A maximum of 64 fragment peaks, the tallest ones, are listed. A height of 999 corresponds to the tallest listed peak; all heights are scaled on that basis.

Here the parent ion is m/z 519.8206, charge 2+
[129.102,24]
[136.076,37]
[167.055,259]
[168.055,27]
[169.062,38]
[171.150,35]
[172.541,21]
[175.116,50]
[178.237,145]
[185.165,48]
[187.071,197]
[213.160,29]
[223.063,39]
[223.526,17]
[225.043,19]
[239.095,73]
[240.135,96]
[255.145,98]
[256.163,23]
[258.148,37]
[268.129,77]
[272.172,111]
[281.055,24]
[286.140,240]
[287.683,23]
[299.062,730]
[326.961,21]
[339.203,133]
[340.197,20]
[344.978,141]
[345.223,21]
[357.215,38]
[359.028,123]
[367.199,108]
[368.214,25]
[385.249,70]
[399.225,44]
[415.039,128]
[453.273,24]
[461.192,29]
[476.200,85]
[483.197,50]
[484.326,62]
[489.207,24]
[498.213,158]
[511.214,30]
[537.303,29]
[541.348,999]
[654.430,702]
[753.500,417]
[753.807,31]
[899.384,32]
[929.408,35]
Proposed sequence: EGVVLGVIPR
Probability correct: 0.99
Next best: none close
PTMs: none | Monoisotopic mass: 1037.6233 Da | Precursor error: +3.2 ppm | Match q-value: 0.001 | Source protein: Uncharacterized protein (I4F81_001577, A0ACC3BN13) | Measured neutral mass: 1037.627 Da | Order taken from the database: E1-G2, V7-I8
Peak labels:
[129.102,24] "?"
[136.076,37] "?"
[167.055,259] "?"
[168.055,27] "?"
[169.062,38] "b2-H2O"
[171.150,35] "?"
[172.541,21] "?"
[175.116,50] "y1"
[178.237,145] "?"
[185.165,48] "int(VL-CO)"
[187.071,197] "b2"
[213.160,29] "int(VL)"
[223.063,39] "?"
[223.526,17] "?"
[225.043,19] "?"
[239.095,73] "?"
[240.135,96] "?"
[255.145,98] "y2-NH3"
[256.163,23] "?"
[258.148,37] "a3"
[268.129,77] "b3-H2O"
[272.172,111] "y2"
[281.055,24] "?"
[286.140,240] "b3"
[287.683,23] "?"
[299.062,730] "?"
[326.961,21] "?"
[339.203,133] "?"
[340.197,20] "?"
[344.978,141] "?"
[345.223,21] "?"
[357.215,38] "?"
[359.028,123] "?"
[367.199,108] "b4-H2O"
[368.214,25] "?"
[385.249,70] "?"
[399.225,44] "?"
[415.039,128] "?"
[453.273,24] "?"
[461.192,29] "?"
[476.200,85] "?"
[483.197,50] "?"
[484.326,62] "y4"
[489.207,24] "?"
[498.213,158] "?"
[511.214,30] "?"
[537.303,29] "b6-H2O"
[541.348,999] "y5"
[654.430,702] "y6"
[753.500,417] "y7"
[753.807,31] "?"
[899.384,32] "?"
[929.408,35] "?"

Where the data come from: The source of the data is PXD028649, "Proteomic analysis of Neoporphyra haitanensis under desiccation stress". In terms of species, the sample is from Pyropia haitanensis. Sample conditions: material: thalli; treatment: desiccation to 5% relative water content. Digestion enzyme: trypsin. Instrument: Orbitrap Fusion Lumos; fragmentation: HCD.